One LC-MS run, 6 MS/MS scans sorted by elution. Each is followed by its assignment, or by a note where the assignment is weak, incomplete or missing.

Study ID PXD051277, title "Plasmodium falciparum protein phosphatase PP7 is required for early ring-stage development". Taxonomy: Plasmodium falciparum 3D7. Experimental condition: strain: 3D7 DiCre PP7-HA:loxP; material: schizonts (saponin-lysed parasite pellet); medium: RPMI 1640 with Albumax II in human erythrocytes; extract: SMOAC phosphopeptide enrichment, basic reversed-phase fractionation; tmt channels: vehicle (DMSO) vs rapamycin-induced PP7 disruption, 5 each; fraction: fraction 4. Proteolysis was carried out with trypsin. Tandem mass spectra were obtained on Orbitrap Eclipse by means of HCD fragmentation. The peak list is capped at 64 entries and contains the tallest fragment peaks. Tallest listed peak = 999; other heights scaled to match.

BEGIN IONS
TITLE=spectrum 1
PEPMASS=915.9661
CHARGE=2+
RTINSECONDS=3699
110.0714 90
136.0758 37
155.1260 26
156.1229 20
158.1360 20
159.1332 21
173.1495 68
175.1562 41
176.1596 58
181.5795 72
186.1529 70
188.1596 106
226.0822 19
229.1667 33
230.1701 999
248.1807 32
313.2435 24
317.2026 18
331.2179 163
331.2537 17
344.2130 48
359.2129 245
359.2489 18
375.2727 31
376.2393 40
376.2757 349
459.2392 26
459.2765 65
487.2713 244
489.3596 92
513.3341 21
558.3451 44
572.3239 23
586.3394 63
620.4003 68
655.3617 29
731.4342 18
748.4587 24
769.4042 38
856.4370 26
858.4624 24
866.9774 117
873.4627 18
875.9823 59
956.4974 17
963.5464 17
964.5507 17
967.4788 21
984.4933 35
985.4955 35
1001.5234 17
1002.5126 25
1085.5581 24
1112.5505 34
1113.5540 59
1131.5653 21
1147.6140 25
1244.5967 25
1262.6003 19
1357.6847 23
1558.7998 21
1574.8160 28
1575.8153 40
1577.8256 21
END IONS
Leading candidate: (tmt)-EQVS(ph)NSQQMLK(tmt) as its M+1 isotope
P(correct): 95%
Not ruled out: none
Chemical formula: C68[13C]8H131N18[15N]2O27PS; Calculated mass: 1828.9160 Da; Protein match: Uncharacterized protein (PF3D7_0914100, C0H536); Residues: 875-885
Ions assigned: 230.1701 tag ion; 331.2179 a1; 359.2129 b1; 359.2489 y1-NH3; 376.2757 y1; 459.2765 a2; 487.2713 b2; 489.3596 y2; 558.3451 a3; 586.3394 b3; 620.4003 y3; 655.3617 b4-H3PO4; 731.4342 y4-NH3; 748.4587 y4; 769.4042 b5-H3PO4; 856.4370 b6-H3PO4; 963.5464 y6; 964.5507 y6 M+1; 984.4933 b7-H3PO4; 985.4955 b7-H3PO4 M+1; 1112.5505 b8-H3PO4; 1113.5540 b8-H3PO4 M+1; 1244.5967 y8

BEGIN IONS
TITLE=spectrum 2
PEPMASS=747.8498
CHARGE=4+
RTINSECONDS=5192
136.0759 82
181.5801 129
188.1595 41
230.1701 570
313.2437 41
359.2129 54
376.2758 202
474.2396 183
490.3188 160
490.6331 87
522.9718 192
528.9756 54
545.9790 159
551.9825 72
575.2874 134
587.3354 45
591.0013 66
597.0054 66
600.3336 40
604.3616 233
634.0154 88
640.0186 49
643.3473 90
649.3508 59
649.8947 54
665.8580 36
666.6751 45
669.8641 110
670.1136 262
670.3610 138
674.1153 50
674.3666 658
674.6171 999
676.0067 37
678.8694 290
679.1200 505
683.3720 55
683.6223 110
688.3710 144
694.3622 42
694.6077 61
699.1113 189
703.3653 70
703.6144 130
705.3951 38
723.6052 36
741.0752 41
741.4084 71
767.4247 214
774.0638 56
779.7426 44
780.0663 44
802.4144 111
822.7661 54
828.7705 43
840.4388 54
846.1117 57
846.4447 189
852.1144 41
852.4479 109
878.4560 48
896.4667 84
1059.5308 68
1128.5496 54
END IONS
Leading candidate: (tmt)-EDTLNLS(ph)RK(tmt)S(ph)S(ph)YEYNNK(tmt)
P(correct): 95%
Not ruled out: none
Chemical formula: C111[13C]12H200N28[15N]3O48P3; Calculated mass: 2987.3689 Da; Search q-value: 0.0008; Protein match: Zinc finger protein, putative (PF3D7_0308100, O77322); Residues: 1074-1090
Ions assigned: 136.0759 Y immonium; 230.1701 tag ion; 359.2129 b1; 376.2758 y1; 474.2396 b2; 490.3188 y2; 575.2874 b3; 587.3354 y3-NH3; 604.3616 y3; 670.3610 b4-H2O; 688.3710 b4; 767.4247 y4; 802.4144 b5; 878.4560 y5-H2O; 896.4667 y5; 1059.5308 y6; 1128.5496 y7-H3PO4

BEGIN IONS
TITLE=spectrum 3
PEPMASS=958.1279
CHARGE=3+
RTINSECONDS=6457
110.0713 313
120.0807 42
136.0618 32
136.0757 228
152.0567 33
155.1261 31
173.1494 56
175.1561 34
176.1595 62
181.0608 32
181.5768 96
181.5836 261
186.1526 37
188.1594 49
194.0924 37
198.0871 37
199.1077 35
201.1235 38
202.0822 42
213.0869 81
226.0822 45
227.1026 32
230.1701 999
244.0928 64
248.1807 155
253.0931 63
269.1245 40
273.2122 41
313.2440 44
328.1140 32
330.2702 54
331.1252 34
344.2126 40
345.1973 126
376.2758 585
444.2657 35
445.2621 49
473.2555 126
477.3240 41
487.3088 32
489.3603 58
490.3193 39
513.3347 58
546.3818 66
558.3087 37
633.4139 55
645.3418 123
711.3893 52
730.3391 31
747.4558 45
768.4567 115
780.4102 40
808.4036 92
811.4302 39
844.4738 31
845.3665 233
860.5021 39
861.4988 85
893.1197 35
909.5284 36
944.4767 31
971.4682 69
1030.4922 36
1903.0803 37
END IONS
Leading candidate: (tmt)-DQPC(cam)DIAS(ph)QESNELINNSGIK(tmt) as its M+2 isotope
P(correct): 50%
Not ruled out: (tmt)-DQPC(cam)DIASQES(ph)NELINNSGIK(tmt) as its M+2 isotope (45%)
The fragments leave the site open.
Protein match: CCR4-NOT transcription complex subunit 1, putative (PF3D7_1103800, Q8IIW4); Residues: 1946-1966
Ions assigned under the best match: 230.1701 tag ion; 331.1252 internal ESN; 345.1973 b1; 376.2758 y1; 445.2621 a2; 473.2555 b2; 489.3603 y2; 546.3818 y3; 633.4139 y4; 730.3391 b4; 747.4558 y5; 844.4738 y6-NH3; 845.3665 b5; 861.4988 y6

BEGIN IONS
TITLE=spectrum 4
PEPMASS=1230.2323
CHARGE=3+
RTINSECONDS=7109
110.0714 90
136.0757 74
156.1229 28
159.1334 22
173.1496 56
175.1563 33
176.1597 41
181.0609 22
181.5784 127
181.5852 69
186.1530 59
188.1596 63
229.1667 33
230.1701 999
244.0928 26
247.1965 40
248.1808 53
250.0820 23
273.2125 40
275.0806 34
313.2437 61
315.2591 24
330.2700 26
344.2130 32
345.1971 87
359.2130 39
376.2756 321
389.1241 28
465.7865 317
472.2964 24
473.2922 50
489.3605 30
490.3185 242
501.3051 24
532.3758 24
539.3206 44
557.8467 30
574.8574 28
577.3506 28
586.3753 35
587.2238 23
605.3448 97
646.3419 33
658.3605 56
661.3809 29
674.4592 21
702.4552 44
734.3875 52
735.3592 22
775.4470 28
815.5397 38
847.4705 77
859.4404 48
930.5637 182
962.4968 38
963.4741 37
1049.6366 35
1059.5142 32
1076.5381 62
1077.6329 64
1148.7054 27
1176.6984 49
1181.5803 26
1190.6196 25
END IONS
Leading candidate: (tmt)-DK(tmt)LDFVC(cam)NS(ph)NT(ph)PTC(cam)NNINDLEDNK(tmt) as its M+1 isotope
P(correct): 50%
Not ruled out: (tmt)-DK(tmt)LDFVC(cam)NSNT(ph)PT(ph)C(cam)NNINDLEDNK(tmt) as its M+1 isotope (30%); (tmt)-DK(tmt)LDFVC(cam)NS(ph)NTPT(ph)C(cam)NNINDLEDNK(tmt) as its M+1 isotope (10%)
The fragments leave the site open.
Protein match: histone acetyltransferase (PF3D7_0823300, Q8IB67); Residues: 749-772
Ions assigned under the best match: 230.1701 tag ion; 345.1971 b1; 376.2756 y1; 389.1241 internal C(cam)NN; 465.7865 b4++; 473.2922 y2-NH3; 490.3185 y2; 539.3206 b5++; 586.3753 internal K(tmt)LD; 587.2238 internal PTC(cam)NN; 605.3448 y3; 674.4592 a2; 702.4552 b2; 734.3875 y4; 815.5397 b3; 847.4705 y5; 930.5637 b4; 962.4968 y6; 1049.6366 a5; 1059.5142 y7-NH3; 1076.5381 y7; 1077.6329 b5; 1148.7054 a6; 1176.6984 b6

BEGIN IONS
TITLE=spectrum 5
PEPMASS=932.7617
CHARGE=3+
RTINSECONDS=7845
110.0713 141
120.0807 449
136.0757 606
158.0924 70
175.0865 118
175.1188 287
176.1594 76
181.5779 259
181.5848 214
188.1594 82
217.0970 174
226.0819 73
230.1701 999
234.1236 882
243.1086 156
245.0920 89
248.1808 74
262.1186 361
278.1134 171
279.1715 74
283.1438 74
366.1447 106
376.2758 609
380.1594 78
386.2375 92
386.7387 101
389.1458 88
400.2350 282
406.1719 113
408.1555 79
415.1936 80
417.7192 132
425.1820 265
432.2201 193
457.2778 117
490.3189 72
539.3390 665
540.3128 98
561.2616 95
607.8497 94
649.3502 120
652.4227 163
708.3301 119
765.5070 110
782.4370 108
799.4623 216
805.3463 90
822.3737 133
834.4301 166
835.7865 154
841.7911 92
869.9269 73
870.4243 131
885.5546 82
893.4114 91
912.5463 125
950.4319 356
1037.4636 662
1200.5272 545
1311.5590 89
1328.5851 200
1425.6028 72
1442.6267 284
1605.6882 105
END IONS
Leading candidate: (tmt)-GRNIELPS(ph)YS(ph)S(ph)NEDLIYK(tmt)
P(correct): 20%
Not ruled out: (tmt)-GRNIELPSY(ph)S(ph)S(ph)NEDLIYK(tmt) (20%); (tmt)-GRNIELPS(ph)Y(ph)SS(ph)NEDLIYK(tmt) (20%); (tmt)-GRNIELPS(ph)Y(ph)S(ph)SNEDLIYK(tmt) (20%)
The fragments leave the site open.
Protein match: Uncharacterized protein (PF3D7_0726400, C0H4P4); Residues: 2144-2161
Ions assigned under the best match: 136.0757 Y immonium; 230.1701 tag ion; 279.1715 b3++; 376.2758 y1; 400.2350 b5++; 539.3390 y2; 540.3128 b3-NH3; 652.4227 y3; 765.5070 y4; 782.4370 b5-NH3; 799.4623 b5; 912.5463 b6

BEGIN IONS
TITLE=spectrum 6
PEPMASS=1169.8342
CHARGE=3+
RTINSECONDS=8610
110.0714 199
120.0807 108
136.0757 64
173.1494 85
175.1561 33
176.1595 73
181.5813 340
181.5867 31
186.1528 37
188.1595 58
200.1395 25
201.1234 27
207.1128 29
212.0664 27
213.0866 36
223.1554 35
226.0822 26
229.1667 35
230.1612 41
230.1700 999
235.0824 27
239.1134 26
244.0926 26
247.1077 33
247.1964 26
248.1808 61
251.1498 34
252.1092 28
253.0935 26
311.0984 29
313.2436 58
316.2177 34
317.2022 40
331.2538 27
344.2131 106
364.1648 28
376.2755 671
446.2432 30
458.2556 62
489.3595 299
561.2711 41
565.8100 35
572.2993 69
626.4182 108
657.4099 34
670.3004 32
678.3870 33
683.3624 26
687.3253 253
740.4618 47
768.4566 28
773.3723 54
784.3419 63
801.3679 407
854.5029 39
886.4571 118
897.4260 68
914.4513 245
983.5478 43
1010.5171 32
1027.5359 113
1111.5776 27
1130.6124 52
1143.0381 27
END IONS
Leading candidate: (tmt)-NNNDNILT(ph)S(ph)NS(ph)GSDDISFFENNHIK(tmt)
P(correct): 15%
Not ruled out: (tmt)-NNNDNILT(ph)S(ph)NSGS(ph)DDISFFENNHIK(tmt) (15%); (tmt)-NNNDNILT(ph)SNS(ph)GS(ph)DDISFFENNHIK(tmt) (10%); (tmt)-NNNDNILT(ph)S(ph)NSGSDDIS(ph)FFENNHIK(tmt) (10%)
The fragments leave the site open.
Ions assigned under the best match: 110.0714 H immonium; 120.0807 F immonium; 201.1234 internal IS; 223.1554 internal HI-CO; 226.0822 internal EN-H2O; 230.1700 tag ion; 244.0926 internal EN; 251.1498 internal HI; 252.1092 internal NH; 316.2177 a1; 344.2131 b1; 376.2755 y1; 458.2556 b2; 489.3595 y2; 565.8100 y7++; 572.2993 b3; 626.4182 y3; 670.3004 b4-NH3; 687.3253 b4; 740.4618 y4; 773.3723 a5; 784.3419 b5-NH3; 801.3679 b5; 854.5029 y5; 886.4571 a6; 897.4260 b6-NH3; 914.4513 b6; 983.5478 y6; 1010.5171 b7-NH3; 1027.5359 b7; 1130.6124 y7